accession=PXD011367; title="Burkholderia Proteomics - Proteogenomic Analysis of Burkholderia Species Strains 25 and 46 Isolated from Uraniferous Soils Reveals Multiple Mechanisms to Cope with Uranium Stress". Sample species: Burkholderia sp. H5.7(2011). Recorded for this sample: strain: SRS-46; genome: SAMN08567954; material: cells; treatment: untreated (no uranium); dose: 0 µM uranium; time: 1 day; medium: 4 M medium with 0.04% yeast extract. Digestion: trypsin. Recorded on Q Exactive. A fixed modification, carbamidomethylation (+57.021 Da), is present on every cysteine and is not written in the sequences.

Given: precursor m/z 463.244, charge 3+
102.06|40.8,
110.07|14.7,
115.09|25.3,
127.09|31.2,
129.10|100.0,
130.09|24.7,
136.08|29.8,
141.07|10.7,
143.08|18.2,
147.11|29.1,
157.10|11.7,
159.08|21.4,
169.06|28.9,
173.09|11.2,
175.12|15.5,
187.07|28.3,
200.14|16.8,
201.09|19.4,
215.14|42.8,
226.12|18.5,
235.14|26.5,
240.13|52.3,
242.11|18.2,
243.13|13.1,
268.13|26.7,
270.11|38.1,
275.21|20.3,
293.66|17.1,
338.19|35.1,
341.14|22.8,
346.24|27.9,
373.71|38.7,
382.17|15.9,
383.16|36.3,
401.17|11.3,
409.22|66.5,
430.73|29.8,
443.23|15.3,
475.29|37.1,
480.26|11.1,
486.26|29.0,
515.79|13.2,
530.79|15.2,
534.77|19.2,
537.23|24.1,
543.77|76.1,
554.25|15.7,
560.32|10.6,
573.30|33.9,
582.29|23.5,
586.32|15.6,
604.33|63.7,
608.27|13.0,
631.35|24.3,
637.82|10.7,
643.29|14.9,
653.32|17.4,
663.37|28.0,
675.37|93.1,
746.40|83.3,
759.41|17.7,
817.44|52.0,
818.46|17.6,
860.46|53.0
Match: LEDAVTQAKQER
Confidence: 90%
Modifications: none
Elemental formula: C57H98N18O22
Theoretical neutral mass: 1386.7103 Da
Bond coverage: 9 of 11
Neutral mass: 1386.710 Da
Order not fixed by the main ion series: K9-E11
Peak annotations: Imm-E 102.06, y1 175.12, a2 215.14, b2 243.13, y7++ 430.73, y8++ 480.26, y9++ 515.79, y4 560.32, y10++ 573.30, y5 631.35, y11++ 637.82, y6 759.41, y7 860.46